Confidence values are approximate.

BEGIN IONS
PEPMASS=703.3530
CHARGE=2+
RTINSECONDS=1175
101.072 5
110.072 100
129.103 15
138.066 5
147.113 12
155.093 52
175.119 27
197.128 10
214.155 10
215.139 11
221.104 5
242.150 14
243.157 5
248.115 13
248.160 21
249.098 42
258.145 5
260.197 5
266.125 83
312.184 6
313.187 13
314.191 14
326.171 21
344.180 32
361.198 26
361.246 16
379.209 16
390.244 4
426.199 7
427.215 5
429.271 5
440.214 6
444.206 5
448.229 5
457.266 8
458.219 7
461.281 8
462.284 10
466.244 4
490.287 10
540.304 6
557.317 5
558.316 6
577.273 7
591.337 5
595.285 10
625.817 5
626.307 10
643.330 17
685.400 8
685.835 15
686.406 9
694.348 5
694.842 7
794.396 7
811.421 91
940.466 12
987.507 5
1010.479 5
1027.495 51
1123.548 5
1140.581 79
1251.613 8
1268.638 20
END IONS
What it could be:
1) HQLSEPAPAYHR, probability 99%
Modifications: none; Molecular formula: C62H92N20O18; Calculated mass: 1404.6898 Da; Share of listed intensity explained: 65%; Bonds covered: 7 of 11; Protein match: Serpin A11 (SERPINA11, Q86U17); Location: 38-49; Organism: Homo sapiens; Residues the ladder does not order: P6-A7, P8-H11
Assigned peaks: 175.12 y1, 643.33 y5, 811.42 y7, 940.47 y8, 1027.50 y9, 1140.58 y10, 1268.64 y11, 266.13 b2, 379.21 b3, 466.24 b4, 595.29 b5, 458.22 y3-NH3, 626.31 y5-NH3, 794.40 y7-NH3, 1010.48 y9-NH3, 1123.55 y10-NH3, 1251.61 y11-NH3, 625.82 y11-H2O++, 248.12 b2-H2O, 249.10 b2-NH3, 361.20 b3-H2O, 448.23 b4-H2O, 577.27 b5-H2O, 694.35 precursor-H2O++, 694.84 precursor-NH3++, 214.16 internal QL-CO, 242.15 internal QL, 101.07 immonium Q, 110.07 immonium H

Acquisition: Organism: Homo sapiens. Recorded for this sample: material: liver tissue; method: LC-MS/MS, Q Exactive HF. Protease used: trypsin. Fragmentation mode: HCD.